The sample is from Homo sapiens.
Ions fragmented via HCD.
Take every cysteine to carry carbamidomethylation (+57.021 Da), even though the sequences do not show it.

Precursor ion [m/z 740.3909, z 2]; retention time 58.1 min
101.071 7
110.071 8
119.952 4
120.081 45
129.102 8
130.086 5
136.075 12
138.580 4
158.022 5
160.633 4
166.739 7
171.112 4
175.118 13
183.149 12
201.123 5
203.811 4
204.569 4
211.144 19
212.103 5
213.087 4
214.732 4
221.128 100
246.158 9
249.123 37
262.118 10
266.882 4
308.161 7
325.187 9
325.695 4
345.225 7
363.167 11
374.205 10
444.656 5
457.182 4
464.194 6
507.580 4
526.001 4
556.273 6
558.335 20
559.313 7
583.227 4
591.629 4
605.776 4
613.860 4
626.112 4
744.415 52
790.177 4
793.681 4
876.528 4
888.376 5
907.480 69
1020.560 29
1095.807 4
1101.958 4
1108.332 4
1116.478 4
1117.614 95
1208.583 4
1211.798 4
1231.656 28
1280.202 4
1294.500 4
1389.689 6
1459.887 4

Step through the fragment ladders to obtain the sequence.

Given a precursor m/z of 740.3909 and a charge of 2+, the neutral mass equals 1478.767 Da.

y series, reading in from the C-terminus, initial value water plus a proton (19.018):
y1 175.118: +156.100 = R
y2 246.158: +71.040 = A
y3 345.225: +99.067 = V
y5 558.335: +213.110 = possibly G + R, or N + V (order not shown)
y6 744.415: +186.080 = W
y7 907.480: +163.065 = Y
y8 1020.560: +113.080 = L/I
y9 1117.614: +97.054 = P
y10 1231.656: +114.042 = N
Going from the last y ion to the whole peptide (MH+): 248.12 = possibly F + T (order not shown)

Reading the b ions from the N-terminus, with a proton (1.007) as the start:
b2 249.123: +248.116 = possibly F + T (order not shown)
b3 363.167: +114.044 = N

These singly charged ions give only part of the sequence: [248.116]NPLYW[213.110]VAR. Any L could be I.

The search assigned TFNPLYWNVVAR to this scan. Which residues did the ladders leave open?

248.116 = TF (calculated 248.116)
213.110 = NV (calculated 213.111)
The whole peptide comes to 1478.767 Da, against 1478.767 measured.

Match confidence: secure
Fragment annotation: 221.128: a2, 1117.614: y9, 907.480: y7, 744.415: y6, 120.081: immonium F, 249.123: b2, 1020.560: y8, 1231.656: y10, 558.335: y5, 211.144: internal-PL, 175.118: y1, 183.149: internal-PL-28, 136.075: immonium Y, 363.167: b3, 374.205: internal-PLY, 262.118: internal-FN, 246.158: y2, 325.187: internal-NPL, 559.313: y9^2+, 345.225: y3, 556.273: b5-17, 464.194: internal-YWN, 212.103: internal-NP, 171.112: internal-VA